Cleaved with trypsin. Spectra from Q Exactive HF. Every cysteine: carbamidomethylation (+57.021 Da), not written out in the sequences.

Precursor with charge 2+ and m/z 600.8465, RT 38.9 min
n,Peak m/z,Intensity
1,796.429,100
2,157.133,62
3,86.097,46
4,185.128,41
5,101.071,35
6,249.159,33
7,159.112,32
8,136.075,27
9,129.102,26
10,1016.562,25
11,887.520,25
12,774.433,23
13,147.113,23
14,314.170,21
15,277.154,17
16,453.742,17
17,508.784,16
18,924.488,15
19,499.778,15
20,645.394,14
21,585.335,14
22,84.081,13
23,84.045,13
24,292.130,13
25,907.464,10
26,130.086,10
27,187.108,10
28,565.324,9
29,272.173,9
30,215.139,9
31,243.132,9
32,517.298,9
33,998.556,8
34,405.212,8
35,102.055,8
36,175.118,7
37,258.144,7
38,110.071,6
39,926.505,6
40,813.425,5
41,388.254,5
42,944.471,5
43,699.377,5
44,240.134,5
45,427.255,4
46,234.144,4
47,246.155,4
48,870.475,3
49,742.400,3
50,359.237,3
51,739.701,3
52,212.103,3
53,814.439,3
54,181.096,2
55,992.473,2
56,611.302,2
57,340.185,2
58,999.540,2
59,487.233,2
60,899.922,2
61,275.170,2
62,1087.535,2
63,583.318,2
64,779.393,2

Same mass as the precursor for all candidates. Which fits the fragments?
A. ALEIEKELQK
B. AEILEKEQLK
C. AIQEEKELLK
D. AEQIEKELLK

Answer A: ALEIEKELQK.

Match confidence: near certain, 99%
Fragment assignments:
a2 157.133
Imm-L/I 86.097
b2 185.128
Imm-Q 101.071
y1-H2O 129.102
y8 1016.562
y7 887.520
y6 774.433
y1 147.113
b3 314.170
y8^2+ 508.784
y8-H2O^2+ 499.778
y5 645.394
Imm-K-NH3 84.081
Imm-E-H2O 84.045
y1-NH3 130.086
y9^2+ 565.324
internal-LE-CO 215.139
internal-LE 243.132
y4 517.298
y8-H2O 998.556
Imm-E 102.055
y2-NH3 258.144
b7 813.425
y3 388.254
b4 427.255
y8-NH3 999.540
y2 275.170